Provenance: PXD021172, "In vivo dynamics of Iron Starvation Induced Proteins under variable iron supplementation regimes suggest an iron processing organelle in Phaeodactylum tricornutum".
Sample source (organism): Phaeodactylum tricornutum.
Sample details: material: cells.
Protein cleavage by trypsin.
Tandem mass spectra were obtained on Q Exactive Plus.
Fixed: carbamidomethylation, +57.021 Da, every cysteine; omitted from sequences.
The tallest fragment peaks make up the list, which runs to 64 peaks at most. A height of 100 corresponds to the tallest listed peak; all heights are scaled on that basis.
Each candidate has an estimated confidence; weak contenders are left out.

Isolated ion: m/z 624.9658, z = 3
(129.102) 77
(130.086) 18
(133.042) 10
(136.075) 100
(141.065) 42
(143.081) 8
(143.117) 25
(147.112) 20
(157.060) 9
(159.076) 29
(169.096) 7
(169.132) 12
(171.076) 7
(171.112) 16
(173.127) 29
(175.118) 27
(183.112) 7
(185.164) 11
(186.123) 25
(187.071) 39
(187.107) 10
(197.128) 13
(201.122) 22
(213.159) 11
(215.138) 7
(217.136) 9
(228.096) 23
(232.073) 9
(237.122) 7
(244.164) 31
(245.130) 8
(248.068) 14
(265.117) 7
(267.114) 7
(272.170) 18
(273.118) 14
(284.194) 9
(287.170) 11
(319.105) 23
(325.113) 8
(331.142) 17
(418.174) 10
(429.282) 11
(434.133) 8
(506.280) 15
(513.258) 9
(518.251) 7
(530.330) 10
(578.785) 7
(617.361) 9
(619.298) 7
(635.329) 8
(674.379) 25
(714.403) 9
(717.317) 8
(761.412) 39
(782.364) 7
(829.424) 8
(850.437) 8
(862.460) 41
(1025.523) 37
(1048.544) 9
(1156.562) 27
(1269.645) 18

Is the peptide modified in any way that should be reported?
None to report.

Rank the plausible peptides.
ADSCAVLMYTSGSTGKPK
Confidence: very strong

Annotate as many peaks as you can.
y1-18 129.102
y1-17 130.086
imm(C(cam)) 133.042
imm(Y) 136.075
internal AV-28 143.117
y1 147.112
a2 159.076
internal AV 171.112
internal VL-28 185.164
internal GK 186.123
b2 187.071
internal VL 213.159
internal LM-28 217.136
internal CA 232.073
internal YT-28 237.122
y2 244.164
internal LM 245.130
internal SC 248.068
internal YT 265.117
internal AVL 284.194
internal TGK 287.170
internal SCA 319.105
internal CAV 331.142
internal SCAV 418.174
y4 429.282
b4 434.133
y10^2+ 513.258
y5 530.330
y11^2+ 578.785
y6 617.361
y12^2+ 635.329
y7 674.379
b7 717.317
y8 761.412
y9 862.460
y10 1025.523
y11 1156.562
y12 1269.645

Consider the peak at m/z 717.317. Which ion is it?
m/z 717.317 = b7; the first 7 residues (ADSCAVL), charge 1+.

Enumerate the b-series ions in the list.
b2, b4 and b7.